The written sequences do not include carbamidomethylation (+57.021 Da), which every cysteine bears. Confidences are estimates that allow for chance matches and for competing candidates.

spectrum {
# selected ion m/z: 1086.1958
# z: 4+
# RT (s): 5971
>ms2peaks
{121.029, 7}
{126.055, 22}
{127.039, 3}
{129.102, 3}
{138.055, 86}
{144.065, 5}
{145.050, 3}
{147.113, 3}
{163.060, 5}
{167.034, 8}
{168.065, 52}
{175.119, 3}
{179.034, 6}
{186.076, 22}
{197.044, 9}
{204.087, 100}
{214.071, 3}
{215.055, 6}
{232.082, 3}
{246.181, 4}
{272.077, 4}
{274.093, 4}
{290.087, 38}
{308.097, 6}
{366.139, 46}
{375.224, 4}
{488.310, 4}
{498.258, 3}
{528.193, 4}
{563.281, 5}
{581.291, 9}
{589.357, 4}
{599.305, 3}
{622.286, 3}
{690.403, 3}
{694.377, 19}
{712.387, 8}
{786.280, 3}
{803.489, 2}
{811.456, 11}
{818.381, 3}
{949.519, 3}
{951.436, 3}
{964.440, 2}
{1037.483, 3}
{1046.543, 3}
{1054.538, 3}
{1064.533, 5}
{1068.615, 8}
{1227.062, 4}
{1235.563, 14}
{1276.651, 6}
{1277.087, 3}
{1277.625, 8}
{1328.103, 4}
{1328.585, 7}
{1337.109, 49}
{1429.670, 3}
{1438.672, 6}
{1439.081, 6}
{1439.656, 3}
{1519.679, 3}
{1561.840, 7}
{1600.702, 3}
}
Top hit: DGSIVIHNLDYSDN[Glycan:HexNAc3Hex4NeuGc2]GTFTCDVK, 0.90
Precursor error: +2.8 ppm
Bonds covered: 7 of 21
Source protein: Myelin protein P0 (Mpz, P27573)
Protein's organism: Mus musculus
Neutral mass: 4340.754 Da
Order not shown by the fragments: D1-L9, Y11-D13, N14-G15, T16-F17, T18-D20
Peak assignments:
204.087	HexNAc oxonium
138.055	HexNAc fragment oxonium
168.065	HexNAc-2H2O oxonium
1337.109	Y1 2+
366.139	HexHexNAc oxonium
290.087	NeuGc-H2O oxonium
186.076	HexNAc-H2O oxonium
1235.563	Y0 2+
308.097	NeuGc oxonium
1064.533	b10
144.065	HexNAc fragment oxonium
246.181	y2
528.193	Hex2HexNAc oxonium
1600.702	b15
1046.543	b10-H2O
1429.670	b13
147.113	y1
1519.679	Y3 2+
949.519	b9
622.286	y5
129.102	y1-H2O

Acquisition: Organism: Mus musculus. Experimental condition: genotype: wild type; material: skeletal muscle; extract: integral membrane fraction (carbonate-extracted); time: adult. Digestion of the proteins employed trypsin.